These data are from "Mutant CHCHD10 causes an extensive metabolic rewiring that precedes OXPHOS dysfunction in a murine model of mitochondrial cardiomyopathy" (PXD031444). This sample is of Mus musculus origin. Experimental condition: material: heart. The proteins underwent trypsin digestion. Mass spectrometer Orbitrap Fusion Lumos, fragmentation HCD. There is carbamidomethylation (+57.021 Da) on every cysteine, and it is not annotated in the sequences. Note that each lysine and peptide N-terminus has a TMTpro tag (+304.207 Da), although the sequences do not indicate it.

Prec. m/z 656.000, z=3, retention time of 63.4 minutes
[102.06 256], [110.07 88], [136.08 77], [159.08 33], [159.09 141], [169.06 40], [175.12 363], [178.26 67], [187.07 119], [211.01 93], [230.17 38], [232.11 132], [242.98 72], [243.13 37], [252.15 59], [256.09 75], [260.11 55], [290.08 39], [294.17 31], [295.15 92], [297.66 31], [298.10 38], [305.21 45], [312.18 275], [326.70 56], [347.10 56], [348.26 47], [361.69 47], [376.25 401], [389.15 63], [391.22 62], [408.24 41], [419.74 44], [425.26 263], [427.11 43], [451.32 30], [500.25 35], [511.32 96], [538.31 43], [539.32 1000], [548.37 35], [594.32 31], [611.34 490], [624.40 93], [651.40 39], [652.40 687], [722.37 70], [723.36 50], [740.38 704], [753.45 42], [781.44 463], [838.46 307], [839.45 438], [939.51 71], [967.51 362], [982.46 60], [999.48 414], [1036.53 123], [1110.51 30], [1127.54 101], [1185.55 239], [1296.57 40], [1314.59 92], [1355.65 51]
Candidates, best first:
  AYLEGECVEWLHR - almost certain
Modified residues: only the fixed ones; Formula: C82[13C]7H133N21[15N]2O25S; Theoretical neutral mass: 1964.9739 Da; Matched intensity: 91%; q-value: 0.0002; Neutral mass: 1964.978 Da
Labelled peaks: 102.06 -> immonium E, 110.07 -> immonium H, 136.08 -> immonium Y, 159.08 -> int(EG-CO), 159.09 -> immonium W, 169.06 -> int(EG-H2O), 175.12 -> y1, 187.07 -> int(EG), 232.11 -> int(CV-CO), 243.13 -> int(LE), 260.11 -> int(CV), 290.08 -> int(EC), 294.17 -> y2-H2O, 295.15 -> y2-NH3, 297.66 -> y4-NH3^2, 305.21 -> intact tag, 312.18 -> y2, 347.10 -> int(GEC), 348.26 -> a1, 361.69 -> y5-H2O^2, 376.25 -> b1, 389.15 -> int(ECV), 408.24 -> y3-NH3, 425.26 -> y3, 500.25 -> y7^2, 511.32 -> a2, 539.32 -> b2, 594.32 -> y4-NH3, 611.34 -> y4, 624.40 -> a3, 652.40 -> b3, 722.37 -> y5-H2O, 723.36 -> y5-NH3, 740.38 -> y5, 753.45 -> a4, 781.44 -> b4, 838.46 -> b5, 839.45 -> y6, 939.51 -> a6, 967.51 -> b6, 982.46 -> y7-NH3, 999.48 -> y7, 1110.51 -> y8-H2O, 1127.54 -> b7, 1185.55 -> y9, 1296.57 -> y10-H2O, 1314.59 -> y10, 1355.65 -> b9